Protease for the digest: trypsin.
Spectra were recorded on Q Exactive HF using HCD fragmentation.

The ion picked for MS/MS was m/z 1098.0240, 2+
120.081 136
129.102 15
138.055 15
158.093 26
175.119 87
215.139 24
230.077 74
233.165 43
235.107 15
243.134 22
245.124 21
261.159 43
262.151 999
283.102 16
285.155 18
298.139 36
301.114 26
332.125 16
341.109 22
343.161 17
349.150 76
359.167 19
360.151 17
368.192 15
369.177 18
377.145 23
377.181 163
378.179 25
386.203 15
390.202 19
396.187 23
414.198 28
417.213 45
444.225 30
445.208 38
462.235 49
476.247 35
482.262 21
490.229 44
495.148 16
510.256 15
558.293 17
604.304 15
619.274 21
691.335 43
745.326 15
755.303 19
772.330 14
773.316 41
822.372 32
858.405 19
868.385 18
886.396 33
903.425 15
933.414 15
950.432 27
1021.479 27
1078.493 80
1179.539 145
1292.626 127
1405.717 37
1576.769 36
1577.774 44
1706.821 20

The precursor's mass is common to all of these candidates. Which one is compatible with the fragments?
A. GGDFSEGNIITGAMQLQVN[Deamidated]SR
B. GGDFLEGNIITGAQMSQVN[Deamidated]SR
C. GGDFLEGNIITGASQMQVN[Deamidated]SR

Answer: B
The matched b and y ions number 7 for A, 19 for B and 17 for C.

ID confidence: confident
Interpreted peaks:
- immonium F, 120.081
- y1-NH3, 158.093
- y1, 175.119
- int IT, 215.139
- b3, 230.077
- int FL-CO, 233.165
- int LE, 243.134
- y2-NH3, 245.124
- int FL, 261.159
- y2, 262.151
- int EGN-H2O, 283.102
- int GNI, 285.155
- int EGN, 301.114
- int QVN[Deamidated], 343.161
- a4, 349.150
- y3-H2O, 359.167
- y3-NH3, 360.151
- b4, 377.145
- y3, 377.181
- int FLE, 390.202
- int LEGN, 414.198
- a5, 462.235
- y4, 476.247
- b5, 490.229
- y5, 604.304
- b6, 619.274
- y6, 691.335
- b8-H2O, 772.330
- b8-NH3, 773.316
- y7, 822.372
- b9-NH3, 886.396
- b9, 903.425
- y8-NH3, 933.414
- y8, 950.432
- y9, 1021.479
- y10, 1078.493
- y11, 1179.539
- y12, 1292.626
- y13, 1405.717
- y15, 1576.769
- y15 iso1, 1577.774